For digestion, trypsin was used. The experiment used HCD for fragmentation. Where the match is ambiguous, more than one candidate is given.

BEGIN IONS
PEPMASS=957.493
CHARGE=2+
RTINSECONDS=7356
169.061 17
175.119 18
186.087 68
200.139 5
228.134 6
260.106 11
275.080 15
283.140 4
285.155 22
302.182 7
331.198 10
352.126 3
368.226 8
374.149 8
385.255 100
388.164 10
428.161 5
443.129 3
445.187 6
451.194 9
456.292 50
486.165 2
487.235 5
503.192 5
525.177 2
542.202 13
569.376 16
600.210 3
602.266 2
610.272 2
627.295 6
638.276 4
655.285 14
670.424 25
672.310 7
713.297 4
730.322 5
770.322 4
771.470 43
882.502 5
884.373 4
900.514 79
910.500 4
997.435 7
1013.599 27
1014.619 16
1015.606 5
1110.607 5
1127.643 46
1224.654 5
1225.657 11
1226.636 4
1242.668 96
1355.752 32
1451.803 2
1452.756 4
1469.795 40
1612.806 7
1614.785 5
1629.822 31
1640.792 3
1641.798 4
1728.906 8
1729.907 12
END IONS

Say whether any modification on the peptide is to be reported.
Yes, it carries carbamidomethylation on C4.

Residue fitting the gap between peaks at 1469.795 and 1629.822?
Taking the difference yields 160.027, in agreement with cysteine (C) with carbamidomethylation, residue mass 160.031.

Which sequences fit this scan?
GQVC(cam)NLDNIETTLAPLR (0.99)

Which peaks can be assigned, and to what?
169.061 (b2-NH3+), 175.119 (y1+), 186.087 (b2+), 200.139 (internal QV-CO), 228.134 (internal QV), 260.106 (internal VC(cam)), 275.080 (internal C(cam)N), 285.155 (b3+), 368.226 (y3-NH3+), 374.149 (internal VC(cam)N), 385.255 (y3+), 388.164 (internal QVC(cam)), 428.161 (b4-NH3+), 445.187 (b4+), 456.292 (y4+), 487.235 (internal VC(cam)NL), 503.192 (internal C(cam)NLD), 542.202 (b5-NH3+), 569.376 (y5+), 655.285 (b6-NH3+), 670.424 (y6+), 672.310 (b6+), 771.470 (y7+), 882.502 (y8-H2O+), 900.514 (y8+), 997.435 (b9-NH3+), 1013.599 (y9+), 1110.607 (y10-NH3+), 1127.643 (y10+), 1224.654 (y11-H2O+), 1242.668 (y11+), 1355.752 (y12+), 1452.756 (y13-NH3+), 1469.795 (y13+), 1612.806 (y14-NH3+), 1629.822 (y14+), 1728.906 (y15+), 1729.907 (y15+ iso1)

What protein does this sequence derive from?
D-glycero-beta-D-manno-heptose 1-phosphate adenylyltransferase (rfaE, Q6MI94, Bdellovibrio bacteriovorus), residues 2 to 18.

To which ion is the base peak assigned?
Ion y3+ is the peak at m/z 385.255: the last 3 residues (PLR), charge 1+.

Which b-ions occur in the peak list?
b2, b3, b4 and b6.